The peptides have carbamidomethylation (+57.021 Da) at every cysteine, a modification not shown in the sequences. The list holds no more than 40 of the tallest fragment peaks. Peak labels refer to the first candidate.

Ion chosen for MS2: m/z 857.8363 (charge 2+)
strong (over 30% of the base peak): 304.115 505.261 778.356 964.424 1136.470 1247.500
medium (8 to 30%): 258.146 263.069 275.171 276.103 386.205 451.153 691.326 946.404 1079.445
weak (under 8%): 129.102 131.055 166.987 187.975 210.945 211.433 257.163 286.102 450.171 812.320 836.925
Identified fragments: 275.17 [y2+], 505.26 [y4+], 691.33 [y6+], 778.36 [y7+], 964.42 [y9+], 1079.45 [y10+], 1136.47 [y11+], 304.12 [b3+], 451.15 [b4+], 129.10 [y1-H2O+], 257.16 [y2-H2O+], 258.15 [y2-NH3+], 386.21 [y3-H2O+], 946.40 [y9-H2O+], 1247.50 [y12-NH3+], 286.10 [b3-H2O+], 263.07 [int DM(ox)], 276.10 [int M(ox)Q]
Ranking:
- TSDM(ox)QGDGESGETEQK - firm
Molecular formula: C64H103N19O34S; Monoisotopic mass: 1713.6636 Da; Precursor error: -3.2 ppm; Bond coverage: 9 of 15; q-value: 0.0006; Observed mass: 1713.658 Da; Cleavage: one end was not made by the enzyme; Order not fixed by the main ion series: T1-D3, G8-E9, G11-E12, T13-E14, Q15-K16

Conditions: Species in the dataset: Spodoptera frugiperda and Trichoplusia ni. Experimental condition: strain: High Five; material: cells; extract: tryptic peptides, high pH reversed-phase prefractionated; method: MaxQuant Andromeda peak list, HCD FTMS. The proteins had been digested by trypsin. Charge deconvolution was applied to those fragments whose charge was readable.